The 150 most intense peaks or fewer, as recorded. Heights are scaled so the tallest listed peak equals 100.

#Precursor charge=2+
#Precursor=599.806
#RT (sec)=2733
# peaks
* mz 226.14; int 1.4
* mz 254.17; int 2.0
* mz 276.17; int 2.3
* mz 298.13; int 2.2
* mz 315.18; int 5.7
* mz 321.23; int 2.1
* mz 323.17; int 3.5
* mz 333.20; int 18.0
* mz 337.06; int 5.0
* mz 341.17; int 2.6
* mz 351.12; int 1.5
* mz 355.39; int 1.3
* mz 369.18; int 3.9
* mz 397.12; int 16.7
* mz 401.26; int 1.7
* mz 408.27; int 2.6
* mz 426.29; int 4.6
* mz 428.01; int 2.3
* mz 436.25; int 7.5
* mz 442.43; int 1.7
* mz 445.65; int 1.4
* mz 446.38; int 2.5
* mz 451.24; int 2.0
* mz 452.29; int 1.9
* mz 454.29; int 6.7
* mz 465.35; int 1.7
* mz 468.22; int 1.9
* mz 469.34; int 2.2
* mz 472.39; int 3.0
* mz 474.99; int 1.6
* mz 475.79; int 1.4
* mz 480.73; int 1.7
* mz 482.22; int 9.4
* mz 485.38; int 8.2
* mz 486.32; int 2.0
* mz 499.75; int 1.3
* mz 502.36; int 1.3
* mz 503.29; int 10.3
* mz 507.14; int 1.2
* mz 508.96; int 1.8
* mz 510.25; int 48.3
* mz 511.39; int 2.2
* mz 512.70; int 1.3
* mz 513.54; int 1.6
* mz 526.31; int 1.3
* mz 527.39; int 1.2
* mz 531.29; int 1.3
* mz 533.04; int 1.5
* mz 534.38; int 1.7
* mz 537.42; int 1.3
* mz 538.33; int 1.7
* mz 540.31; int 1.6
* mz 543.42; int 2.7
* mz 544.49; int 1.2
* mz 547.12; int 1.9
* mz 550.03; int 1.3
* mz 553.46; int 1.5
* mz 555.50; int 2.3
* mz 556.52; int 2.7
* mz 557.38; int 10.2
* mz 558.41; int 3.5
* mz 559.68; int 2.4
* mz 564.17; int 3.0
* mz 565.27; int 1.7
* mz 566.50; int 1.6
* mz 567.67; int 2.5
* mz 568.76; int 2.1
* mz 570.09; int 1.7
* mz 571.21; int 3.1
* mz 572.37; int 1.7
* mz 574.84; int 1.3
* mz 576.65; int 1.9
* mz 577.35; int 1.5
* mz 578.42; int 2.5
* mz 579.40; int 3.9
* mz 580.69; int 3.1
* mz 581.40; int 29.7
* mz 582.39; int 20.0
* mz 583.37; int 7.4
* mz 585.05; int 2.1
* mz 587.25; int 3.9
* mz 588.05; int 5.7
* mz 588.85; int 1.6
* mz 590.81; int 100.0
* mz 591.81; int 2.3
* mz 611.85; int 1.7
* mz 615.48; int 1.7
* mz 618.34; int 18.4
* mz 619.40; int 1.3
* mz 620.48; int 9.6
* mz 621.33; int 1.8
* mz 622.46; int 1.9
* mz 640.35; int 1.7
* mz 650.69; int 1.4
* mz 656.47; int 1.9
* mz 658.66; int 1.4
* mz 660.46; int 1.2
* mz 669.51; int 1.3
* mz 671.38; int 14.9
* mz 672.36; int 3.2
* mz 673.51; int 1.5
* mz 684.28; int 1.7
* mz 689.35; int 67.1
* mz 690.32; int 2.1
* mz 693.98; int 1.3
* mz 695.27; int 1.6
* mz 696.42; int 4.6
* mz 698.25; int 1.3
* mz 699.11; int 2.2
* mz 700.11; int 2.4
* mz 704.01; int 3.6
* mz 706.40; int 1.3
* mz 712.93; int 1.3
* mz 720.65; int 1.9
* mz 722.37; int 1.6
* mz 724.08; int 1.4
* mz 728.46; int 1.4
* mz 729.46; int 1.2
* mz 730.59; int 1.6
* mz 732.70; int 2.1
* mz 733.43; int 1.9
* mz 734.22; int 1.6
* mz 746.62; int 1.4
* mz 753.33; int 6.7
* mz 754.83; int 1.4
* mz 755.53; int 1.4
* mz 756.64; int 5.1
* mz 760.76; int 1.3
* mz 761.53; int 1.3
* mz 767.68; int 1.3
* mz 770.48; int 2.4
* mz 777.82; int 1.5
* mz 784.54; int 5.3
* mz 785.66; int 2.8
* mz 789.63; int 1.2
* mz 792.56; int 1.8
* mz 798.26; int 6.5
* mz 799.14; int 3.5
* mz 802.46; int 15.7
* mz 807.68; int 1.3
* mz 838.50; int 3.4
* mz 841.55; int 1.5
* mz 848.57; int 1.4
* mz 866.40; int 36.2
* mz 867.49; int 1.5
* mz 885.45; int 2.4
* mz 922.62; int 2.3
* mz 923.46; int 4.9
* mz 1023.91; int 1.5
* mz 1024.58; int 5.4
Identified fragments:
  276.17 y2 +TR
  333.20 y3 +G
  446.38 y4 +I
  503.29 y5 +G
  618.34 y6 +D
  689.35 y7 +A
  802.46 y8 +I
  298.13 b3 +(pyro)-QGE
  397.12 b4 +V
  510.25 b5 +I
  581.40 b6 +A
  696.42 b7 +D
  753.33 b8 +G
  866.40 b9 +I
  923.46 b10 +G
  1024.58 b11 +T
  315.18 y3-H2O
  485.38 y5-H2O
  671.38 y7-H2O
  564.17 b6-NH3
  369.18 a4
  482.22 a5
  590.81 precursor-H2O++
  511.39 b5 isotope
  619.40 y6 isotope
  690.32 y7 isotope
  867.49 b9 isotope
Possible peptides:
1) (pyro)-QGEVIADGIGTR (prob. 99%)
Modifications: cyclisation to pyroglutamate on the N-terminus
Formula: C50H83N15O19
Neutral mass: 1197.597 Da
Residues the ladder does not order: Q1-E3

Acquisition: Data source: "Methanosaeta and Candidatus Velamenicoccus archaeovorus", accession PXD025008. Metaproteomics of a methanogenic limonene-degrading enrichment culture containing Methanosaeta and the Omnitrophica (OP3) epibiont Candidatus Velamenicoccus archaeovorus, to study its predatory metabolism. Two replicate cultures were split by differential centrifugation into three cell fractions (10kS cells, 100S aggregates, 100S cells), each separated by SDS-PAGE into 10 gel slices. Experimental condition: run type: fraction series; organism: Methanosaeta and Candidatus Velamenicoccus archaeovorus (enrichment culture); material: cells; medium: methanogenic medium with limonene as carbon source; extract: 10 000 S pellet (10kS cells); fraction: gel slice 02. The protease used was trypsin. Which instrument and fragmentation? LTQ Orbitrap Velos and CID. Fragment tolerance: 0.5 m/z.